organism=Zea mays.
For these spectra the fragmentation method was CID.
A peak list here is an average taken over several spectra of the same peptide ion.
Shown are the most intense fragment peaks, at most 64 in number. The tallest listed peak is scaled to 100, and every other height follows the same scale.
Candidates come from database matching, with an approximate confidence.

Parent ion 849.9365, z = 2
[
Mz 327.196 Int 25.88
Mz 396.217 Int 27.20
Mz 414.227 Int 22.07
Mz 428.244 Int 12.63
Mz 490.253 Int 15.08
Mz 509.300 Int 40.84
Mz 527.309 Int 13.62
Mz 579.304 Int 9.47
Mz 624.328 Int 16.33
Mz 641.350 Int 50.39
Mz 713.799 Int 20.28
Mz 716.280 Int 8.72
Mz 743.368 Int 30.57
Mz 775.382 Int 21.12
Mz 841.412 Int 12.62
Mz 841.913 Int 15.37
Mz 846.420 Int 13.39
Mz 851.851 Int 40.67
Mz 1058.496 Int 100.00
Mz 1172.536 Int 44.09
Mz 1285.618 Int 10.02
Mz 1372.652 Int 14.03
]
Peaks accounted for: 490.253 -> y4, 775.382 -> y7 +GEV, 846.420 -> y8 +A, 1058.496 -> y10 +PD, 1172.536 -> y11 +N, 1285.618 -> y12 +L, 1372.652 -> y13 +S, 743.368 -> y14(2+) +I, 327.196 -> b3 +NVI, 414.227 -> b4 +S, 527.309 -> b5 +L, 641.350 -> b6 +N, 396.217 -> b4-H2O, 509.300 -> b5-H2O, 624.328 -> b6-NH3, 841.412 -> precursor-NH3(2+), 428.244 -> int(ISLN), 841.913 -> precursor-NH3(2+) iso1
Putative peptide: NVISLNPDAGEVSQQK (almost certain)
PTMs: none | Elemental formula: C71H119N21O27 | Theoretical neutral mass: 1697.8584 Da | Intensity explained: 86% | Cleavages seen: 8 of 15